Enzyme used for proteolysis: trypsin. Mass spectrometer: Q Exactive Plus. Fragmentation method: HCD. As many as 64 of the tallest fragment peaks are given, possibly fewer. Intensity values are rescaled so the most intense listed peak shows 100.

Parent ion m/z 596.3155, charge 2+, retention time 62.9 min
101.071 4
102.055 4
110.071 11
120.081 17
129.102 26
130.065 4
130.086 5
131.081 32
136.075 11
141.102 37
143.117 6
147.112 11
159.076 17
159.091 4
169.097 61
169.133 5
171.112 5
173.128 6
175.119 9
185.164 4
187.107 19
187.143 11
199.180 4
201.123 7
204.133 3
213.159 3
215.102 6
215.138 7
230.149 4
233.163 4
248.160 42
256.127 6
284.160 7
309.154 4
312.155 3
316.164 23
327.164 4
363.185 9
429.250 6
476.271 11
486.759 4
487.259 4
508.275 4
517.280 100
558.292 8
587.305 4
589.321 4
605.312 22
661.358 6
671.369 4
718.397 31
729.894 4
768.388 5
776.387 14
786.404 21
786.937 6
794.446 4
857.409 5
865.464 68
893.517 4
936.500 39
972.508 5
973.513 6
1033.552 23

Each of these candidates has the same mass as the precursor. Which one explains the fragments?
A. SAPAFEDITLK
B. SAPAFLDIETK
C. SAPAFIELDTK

C, that is, SAPAFIELDTK. b and y ions with a match: 9 for A, 11 for B and 13 for C.

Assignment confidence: very strong, 99%
Assignments:
- 517.280: y9++
- 865.464: y7+
- 169.097: AP internal
- 248.160: y2+
- 936.500: y8+
- 141.102: AP-CO internal
- 131.081: a2+
- 718.397: y6+
- 129.102: y1-H2O+
- 1033.552: y9+
- 316.164: PAF internal
- 605.312: y5+
- 120.081: F immonium
- 159.076: b2+
- 476.271: y4+
- 147.112: y1+
- 363.185: y3+
- 558.292: PAFIE internal
- 429.250: PAFI internal
- 256.127: b3+
- 130.086: y1-NH3+
- 587.305: precursor-H2O++
- 230.149: y2-H2O+
- 671.369: PAFIEL internal
- 508.275: y9-H2O++
- 327.164: b4+
- 102.055: E immonium
- 309.154: b4-H2O+